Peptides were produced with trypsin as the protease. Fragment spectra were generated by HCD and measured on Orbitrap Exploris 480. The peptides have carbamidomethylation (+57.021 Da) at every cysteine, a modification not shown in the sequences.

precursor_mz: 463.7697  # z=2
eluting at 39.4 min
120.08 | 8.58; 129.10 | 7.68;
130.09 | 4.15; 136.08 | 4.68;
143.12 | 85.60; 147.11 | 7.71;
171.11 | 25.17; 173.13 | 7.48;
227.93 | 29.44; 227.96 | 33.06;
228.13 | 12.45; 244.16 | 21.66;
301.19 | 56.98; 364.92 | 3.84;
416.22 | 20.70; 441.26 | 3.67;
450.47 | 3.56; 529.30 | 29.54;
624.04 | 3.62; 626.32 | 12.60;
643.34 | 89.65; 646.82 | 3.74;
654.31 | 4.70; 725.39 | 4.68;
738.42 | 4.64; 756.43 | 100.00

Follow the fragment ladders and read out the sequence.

The precursor at m/z 463.7697 with charge 2+ has a neutral mass of 925.525 Da.

y ladder as read from the C-terminus, with water plus a proton (19.018) as the base:
y1 147.11: +128.09 = K
y2 244.16: +97.05 = P
y3 301.19: +57.03 = G
y4 416.22: +115.03 = D
y5 529.30: +113.08 = L/I
y6 643.34: +114.04 = N
y7 756.43: +113.09 = L/I
MH+ minus the last y ion: 170.10 = perhaps A + V, or G + L/I (order unknown)

Together the steps give <gap 170.10>LNLDGPK, with each open stretch written as its mass. Mass does not tell L from I, so L stands for either.

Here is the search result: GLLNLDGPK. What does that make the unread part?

- GL: calculated 170.106, observed 170.10
Its calculated mass is 925.523 Da, and the precursor gives 925.525.

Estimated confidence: high
What each peak is:
y1-H2O: 129.10
y1-NH3: 130.09
a2: 143.12
y1: 147.11
b2: 171.11
int LN: 228.13
y2: 244.16
y3: 301.19
y4: 416.22
y5: 529.30
y6-NH3: 626.32
y6: 643.34
y7-H2O: 738.42
y7: 756.43